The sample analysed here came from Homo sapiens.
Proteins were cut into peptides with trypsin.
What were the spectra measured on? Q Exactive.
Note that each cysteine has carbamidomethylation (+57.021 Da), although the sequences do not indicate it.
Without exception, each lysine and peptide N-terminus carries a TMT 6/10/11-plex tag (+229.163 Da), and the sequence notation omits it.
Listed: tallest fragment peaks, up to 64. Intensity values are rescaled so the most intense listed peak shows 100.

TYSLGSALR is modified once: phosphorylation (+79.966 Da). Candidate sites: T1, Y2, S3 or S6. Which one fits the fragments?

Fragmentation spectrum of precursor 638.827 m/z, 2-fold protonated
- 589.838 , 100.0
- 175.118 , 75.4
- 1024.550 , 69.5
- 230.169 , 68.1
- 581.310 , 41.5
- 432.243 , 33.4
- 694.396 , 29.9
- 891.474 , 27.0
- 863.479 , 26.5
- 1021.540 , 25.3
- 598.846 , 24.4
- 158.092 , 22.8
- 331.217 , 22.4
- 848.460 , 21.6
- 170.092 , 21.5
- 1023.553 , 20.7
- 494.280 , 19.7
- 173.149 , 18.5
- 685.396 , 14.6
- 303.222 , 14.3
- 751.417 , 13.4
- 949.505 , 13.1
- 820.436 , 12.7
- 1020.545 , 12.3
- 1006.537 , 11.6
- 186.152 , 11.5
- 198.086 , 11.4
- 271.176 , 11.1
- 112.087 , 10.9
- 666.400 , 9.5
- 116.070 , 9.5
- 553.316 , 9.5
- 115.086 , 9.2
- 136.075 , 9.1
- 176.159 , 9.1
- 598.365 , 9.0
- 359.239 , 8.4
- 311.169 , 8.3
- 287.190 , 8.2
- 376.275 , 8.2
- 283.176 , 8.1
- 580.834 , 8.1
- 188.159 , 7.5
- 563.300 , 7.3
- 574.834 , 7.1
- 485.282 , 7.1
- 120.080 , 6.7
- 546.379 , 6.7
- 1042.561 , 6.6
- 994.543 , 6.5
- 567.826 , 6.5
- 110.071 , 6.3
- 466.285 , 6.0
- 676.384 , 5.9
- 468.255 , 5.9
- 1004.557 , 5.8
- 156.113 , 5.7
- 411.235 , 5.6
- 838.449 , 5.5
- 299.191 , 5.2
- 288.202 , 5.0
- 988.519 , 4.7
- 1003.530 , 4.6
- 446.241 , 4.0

The evidence from b3 at 581.310, b4 at 694.396 and b5 at 751.417 fits S6 and not S3. The ion evidence from b2 at 494.280, b3 at 581.310 and b4 at 694.396 matches a modified S6 and not a modification on Y2. For b1 at 331.217, b3 at 581.310 and b4 at 694.396, S6 gives a match and placement on T1 gives none. The modified site is S6, giving TYSLGS(ph)ALR.

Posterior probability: 0.99
Assignments:
ion	m/z
parent-H3PO4(2+)	589.838
y1	175.118
cleaved tag	230.169
b3	581.310
b4	694.396
b7-H3PO4	891.474
y1-NH3	158.092
b1	331.217
y8-H3PO4	848.460
b2	494.280
y7-H3PO4	685.396
a1	303.222
b5	751.417
b6-H3PO4	820.436
y2-NH3	271.176
imm(R-NH3)	112.087
a4	666.400
a3	553.316
imm(Y)	136.075
y6-H3PO4	598.365
y3	359.239
b3-H2O	563.300
y5-H3PO4	485.282
a2	466.285
b4-H2O	676.384
b8-H3PO4	1004.557
y2	288.202